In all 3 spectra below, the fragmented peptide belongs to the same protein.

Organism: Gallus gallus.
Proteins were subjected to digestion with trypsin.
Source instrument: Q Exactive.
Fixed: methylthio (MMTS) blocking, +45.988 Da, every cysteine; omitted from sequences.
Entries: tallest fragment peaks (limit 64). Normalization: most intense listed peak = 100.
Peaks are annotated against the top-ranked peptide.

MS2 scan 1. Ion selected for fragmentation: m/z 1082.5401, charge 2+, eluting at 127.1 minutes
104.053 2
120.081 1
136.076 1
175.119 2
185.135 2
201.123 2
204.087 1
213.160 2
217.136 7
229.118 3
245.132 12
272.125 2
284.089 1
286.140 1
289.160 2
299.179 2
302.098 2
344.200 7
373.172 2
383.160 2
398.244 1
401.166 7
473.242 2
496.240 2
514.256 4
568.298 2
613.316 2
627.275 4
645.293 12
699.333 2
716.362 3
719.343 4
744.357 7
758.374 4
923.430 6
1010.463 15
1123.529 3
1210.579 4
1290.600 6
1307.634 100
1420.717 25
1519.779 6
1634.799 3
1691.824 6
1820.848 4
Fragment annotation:
y1 175.12
y2 289.16
y6 719.34
y8 923.43
y9 1010.46
y10 1123.53
y11 1210.58
y12 1307.63
y13 1420.72
y14 1519.78
y15 1634.80
y16 1691.82
y17 1820.85
b2 245.13
b3 344.20
b4 473.24
b6 645.29
b7 744.36
y12-NH3 1290.60
b6-H2O 627.28
a2 217.14
a7 716.36
SI internal 201.12
LV internal 213.16
VE internal 229.12
GDV internal 272.13
EGD-H2O internal 284.09
VEG internal 286.14
EGD internal 302.10
VEGD internal 401.17
imm. M 104.05
imm. F 120.08
Interpretation: MLVEGDVLPSISGFSSQQNR (near certain)

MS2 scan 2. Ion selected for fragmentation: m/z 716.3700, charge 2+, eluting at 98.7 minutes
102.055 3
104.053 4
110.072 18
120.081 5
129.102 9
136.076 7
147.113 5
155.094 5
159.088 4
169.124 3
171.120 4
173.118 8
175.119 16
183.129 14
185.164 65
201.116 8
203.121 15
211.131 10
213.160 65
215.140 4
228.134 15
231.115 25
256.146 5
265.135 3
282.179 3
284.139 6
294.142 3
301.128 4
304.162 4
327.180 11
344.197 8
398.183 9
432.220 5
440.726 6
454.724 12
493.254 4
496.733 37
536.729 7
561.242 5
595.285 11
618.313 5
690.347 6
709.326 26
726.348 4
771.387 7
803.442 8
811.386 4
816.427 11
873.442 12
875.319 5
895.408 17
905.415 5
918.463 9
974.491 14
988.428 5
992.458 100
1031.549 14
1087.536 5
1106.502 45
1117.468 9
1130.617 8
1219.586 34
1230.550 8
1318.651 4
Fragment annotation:
y1 175.12
y2 304.16
y3 432.22
y4 595.29
y5 709.33
y6 895.41
y7 992.46
y7^2 496.73
y8 1106.50
y9 1219.59
y10 1318.65
b2 213.16
a2 185.16
IN internal 228.13
PW-CO internal 256.15
PW internal 284.14
WN internal 301.13
NPW internal 398.18
PWNY internal 561.24
imm. E 102.06
imm. Y 136.08
Interpretation: IVINPWNYQER (near certain)

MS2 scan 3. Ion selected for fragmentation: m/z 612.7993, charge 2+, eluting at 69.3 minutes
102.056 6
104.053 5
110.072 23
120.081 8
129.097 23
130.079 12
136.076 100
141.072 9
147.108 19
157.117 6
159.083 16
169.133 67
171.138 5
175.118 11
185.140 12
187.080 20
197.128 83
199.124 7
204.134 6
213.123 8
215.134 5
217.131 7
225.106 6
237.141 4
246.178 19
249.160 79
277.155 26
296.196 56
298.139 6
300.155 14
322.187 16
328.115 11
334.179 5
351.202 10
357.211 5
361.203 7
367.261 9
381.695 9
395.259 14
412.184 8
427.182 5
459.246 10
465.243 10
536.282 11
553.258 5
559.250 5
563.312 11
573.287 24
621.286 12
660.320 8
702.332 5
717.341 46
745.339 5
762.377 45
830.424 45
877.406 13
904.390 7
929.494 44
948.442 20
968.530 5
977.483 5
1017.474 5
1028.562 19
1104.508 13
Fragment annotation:
y2 204.13
y3 351.20
y4 465.24
y5 536.28
y7 762.38
y7^2 381.70
y8 877.41
y9 948.44
b2 277.16
y3-NH3 334.18
a2 249.16
PEA internal 298.14
LAD internal 300.16
PEAN internal 412.18
PEANF internal 559.25
imm. E 102.06
imm. F 120.08
imm. Y 136.08
Interpretation: YLADPEANFGK (near certain)

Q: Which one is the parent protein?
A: Chromosome 6 open reading frame 58 (C6orf58, A0A8V0XDY7).

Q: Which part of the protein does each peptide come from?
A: IVINPWNYQER (133-143), YLADPEANFGK (319-329), MLVEGDVLPSISGFSSQQNR (361-380).

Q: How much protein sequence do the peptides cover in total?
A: 42 of the 437 residues, or 10%.